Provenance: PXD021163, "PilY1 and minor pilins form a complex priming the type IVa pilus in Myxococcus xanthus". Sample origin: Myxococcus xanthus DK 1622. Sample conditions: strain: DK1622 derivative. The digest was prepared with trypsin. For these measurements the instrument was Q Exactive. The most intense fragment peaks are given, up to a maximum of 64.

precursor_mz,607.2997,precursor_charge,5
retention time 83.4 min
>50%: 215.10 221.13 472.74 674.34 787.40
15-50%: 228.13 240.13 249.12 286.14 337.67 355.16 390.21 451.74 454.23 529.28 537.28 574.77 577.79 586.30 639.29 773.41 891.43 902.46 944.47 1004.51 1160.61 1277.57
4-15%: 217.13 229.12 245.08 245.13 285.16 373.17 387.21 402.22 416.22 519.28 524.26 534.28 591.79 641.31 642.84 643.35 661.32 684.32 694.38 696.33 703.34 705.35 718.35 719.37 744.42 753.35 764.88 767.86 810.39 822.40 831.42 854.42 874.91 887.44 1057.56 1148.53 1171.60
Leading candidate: DVASVPFAHAHGLAMDELNLGNVHFGTGR
Confidence in the match: 99%
Modified residues: none
Chemical formula: C133H202N40O40S
Theoretical neutral mass: 3031.4723 Da
Error: -3.3 ppm
Matched intensity: 59%
Bonds covered: 15 of 28
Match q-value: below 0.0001
Source protein: PTS system, mannose/fructose/sorbose family, IIB component (MXAN_6534, Q1CY67)
Order not fixed by the main ion series: D1-V2, P6-A8, H9-M15, G21-N22, G26-R29
Interpreted peaks: y4 (390.21), y5 +F (537.28), y6 +H (674.34), y6²⁺ (337.67), y7 +V (773.41), y7²⁺ (387.21), y9 +GN (944.47), y9²⁺ (472.74), y10 +L (1057.56), y10²⁺ (529.28), y11 +N (1171.60), y11²⁺ (586.30), y12²⁺ +L (642.84), y14²⁺ +DE (764.88), y24³⁺ (854.42), b2 +DV (215.10), b3 +A (286.14), b4 +S (373.17), b8 (787.40), b16²⁺ (810.39), b17²⁺ +E (874.91), y11-NH3²⁺ (577.79), b4-H2O (355.16), b5-H2O (454.23), internal-PF-CO (217.13), internal-LN (228.13), internal-DE (245.08), internal-PF (245.13), internal-NLG (285.16), internal-PFAHA (524.26), internal-PFAHAH (661.32), y12²⁺ M+1 (643.35)
Another precursor seems to contribute: TFGEGGLGVLWWDEKK (3+), giving b2 (249.12), y4 (519.28), y5 (705.35), y6 (891.43), y7 (1004.51), y9 (1160.61)